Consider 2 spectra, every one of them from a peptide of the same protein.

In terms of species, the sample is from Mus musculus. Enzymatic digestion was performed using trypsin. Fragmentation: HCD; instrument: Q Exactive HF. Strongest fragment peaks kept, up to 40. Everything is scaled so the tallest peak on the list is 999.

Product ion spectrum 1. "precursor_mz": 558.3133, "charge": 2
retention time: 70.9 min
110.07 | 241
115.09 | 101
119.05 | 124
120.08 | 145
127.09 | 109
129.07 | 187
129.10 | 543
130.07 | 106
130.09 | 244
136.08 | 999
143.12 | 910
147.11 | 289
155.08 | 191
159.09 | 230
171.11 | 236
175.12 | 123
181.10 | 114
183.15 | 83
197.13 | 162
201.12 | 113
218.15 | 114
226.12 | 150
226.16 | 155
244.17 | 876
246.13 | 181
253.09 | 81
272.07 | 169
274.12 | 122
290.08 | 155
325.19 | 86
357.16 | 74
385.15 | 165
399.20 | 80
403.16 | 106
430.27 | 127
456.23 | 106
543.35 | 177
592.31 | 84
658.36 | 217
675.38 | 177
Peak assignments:
147.11: y1
244.17: y2
430.27: y4
543.35: y5
171.11: b2
129.10: y1-H2O
130.09: y1-NH3
226.16: y2-H2O
143.12: a2
385.15: internal-EC(cam)I-H2O
403.16: internal-EC(cam)I
Suggested sequence: AVEC(cam)IISVPK
Probability: 99%
Could also be: none found

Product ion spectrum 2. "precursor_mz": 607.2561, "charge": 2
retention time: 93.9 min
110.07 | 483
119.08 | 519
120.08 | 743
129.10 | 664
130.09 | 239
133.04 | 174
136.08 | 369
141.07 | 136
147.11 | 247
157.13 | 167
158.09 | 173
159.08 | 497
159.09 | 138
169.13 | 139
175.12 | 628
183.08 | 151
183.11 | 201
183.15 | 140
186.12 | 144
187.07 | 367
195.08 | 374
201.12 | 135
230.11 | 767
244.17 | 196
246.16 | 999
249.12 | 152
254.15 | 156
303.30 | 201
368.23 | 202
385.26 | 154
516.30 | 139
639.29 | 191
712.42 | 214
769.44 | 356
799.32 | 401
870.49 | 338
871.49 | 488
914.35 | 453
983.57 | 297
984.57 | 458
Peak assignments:
175.12: y1
246.16: y2
639.29: y5
799.32: y6
914.35: y7
187.07: b2
158.09: y1-NH3
159.08: a2
120.08: Imm-F
133.04: Imm-C(cam)
Suggested sequence: DALDC(cam)MFDAR
Probability: 99%
Could also be: none found

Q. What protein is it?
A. Dynein axonemal heavy chain 5 (Dnah5, Q8VHE6).